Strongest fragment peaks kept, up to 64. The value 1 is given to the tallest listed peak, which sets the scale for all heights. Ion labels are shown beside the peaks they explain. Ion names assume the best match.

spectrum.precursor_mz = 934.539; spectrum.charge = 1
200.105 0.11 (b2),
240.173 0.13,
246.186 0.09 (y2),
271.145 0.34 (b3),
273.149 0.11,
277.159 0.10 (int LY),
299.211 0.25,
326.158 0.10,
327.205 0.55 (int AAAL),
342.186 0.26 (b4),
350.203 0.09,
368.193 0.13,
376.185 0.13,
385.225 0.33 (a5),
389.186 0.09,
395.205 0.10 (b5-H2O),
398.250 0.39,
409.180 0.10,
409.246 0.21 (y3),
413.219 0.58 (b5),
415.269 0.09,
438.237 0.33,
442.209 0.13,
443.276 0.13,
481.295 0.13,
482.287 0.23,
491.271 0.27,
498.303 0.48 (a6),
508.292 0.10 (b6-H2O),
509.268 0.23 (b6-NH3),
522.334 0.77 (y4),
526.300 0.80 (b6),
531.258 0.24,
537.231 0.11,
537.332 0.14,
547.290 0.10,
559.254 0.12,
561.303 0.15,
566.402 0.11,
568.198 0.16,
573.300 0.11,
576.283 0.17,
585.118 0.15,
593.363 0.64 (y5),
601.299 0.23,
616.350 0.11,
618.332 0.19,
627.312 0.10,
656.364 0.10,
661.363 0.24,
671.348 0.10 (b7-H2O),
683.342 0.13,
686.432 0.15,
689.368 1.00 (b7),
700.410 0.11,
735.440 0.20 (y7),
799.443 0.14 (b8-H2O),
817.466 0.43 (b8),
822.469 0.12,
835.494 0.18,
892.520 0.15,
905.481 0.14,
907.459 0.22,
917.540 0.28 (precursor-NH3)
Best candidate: AQAAALYKV (firm)
Chemical formula: C43H71N11O12
Explained intensity: 54%
Cleavages seen: 7 of 8
Precursor neutral mass: 933.532 Da
Residues the ladder does not order: A1-Q2

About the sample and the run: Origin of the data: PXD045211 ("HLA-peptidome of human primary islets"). Material from Homo sapiens was analysed. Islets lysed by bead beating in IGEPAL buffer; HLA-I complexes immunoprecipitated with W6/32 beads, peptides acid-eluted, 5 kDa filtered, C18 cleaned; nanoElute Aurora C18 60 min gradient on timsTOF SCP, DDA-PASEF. Experimental condition: material: pancreatic islets; clinical group: non-diabetic donor; treatment: none (untreated); extract: HLA class I-bound peptides (W6/32 immunoprecipitation). The peptides under study were measured in the absence of a protease digestion step. Spectra from timsTOF SCP.